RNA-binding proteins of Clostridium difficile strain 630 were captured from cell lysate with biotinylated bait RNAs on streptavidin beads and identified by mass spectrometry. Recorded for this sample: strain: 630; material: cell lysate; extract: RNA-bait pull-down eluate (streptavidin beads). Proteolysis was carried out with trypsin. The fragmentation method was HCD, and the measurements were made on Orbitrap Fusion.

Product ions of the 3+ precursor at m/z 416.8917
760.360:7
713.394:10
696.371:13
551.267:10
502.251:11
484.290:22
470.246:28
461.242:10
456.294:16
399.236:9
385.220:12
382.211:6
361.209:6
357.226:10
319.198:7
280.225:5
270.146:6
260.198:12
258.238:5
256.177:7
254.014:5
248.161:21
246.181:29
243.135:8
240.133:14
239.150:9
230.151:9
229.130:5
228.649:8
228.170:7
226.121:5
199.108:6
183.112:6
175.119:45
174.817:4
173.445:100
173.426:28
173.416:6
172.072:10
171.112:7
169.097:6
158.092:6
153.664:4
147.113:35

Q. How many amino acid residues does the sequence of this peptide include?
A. The peptide is 10 residues long.

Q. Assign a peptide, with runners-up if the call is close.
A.
1) VREVM(ox)EKDVK [confident]

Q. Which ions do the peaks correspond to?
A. 147.113 (y1) | 246.181 (y2) | 484.290 (b4) | 456.294 (a4) | 696.371 (b6-CH4SO) | 385.220 (b3) | 502.251 (b8++) | 357.226 (a3) | 239.150 (b2-NH3) | 760.360 (b6) | 228.170 (y2-H2O) | 256.177 (b2) | 361.209 (y3)

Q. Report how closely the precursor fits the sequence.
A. Taking 416.8921 as the calculated m/z, the error equals -0.9 ppm.

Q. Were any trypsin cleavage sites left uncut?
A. The missed-cleavage count is 2, with no cut after R2 and K7.

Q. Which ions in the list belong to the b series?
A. b2, b3, b4, b6 and b8.

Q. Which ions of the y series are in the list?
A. y1, y2 and y3.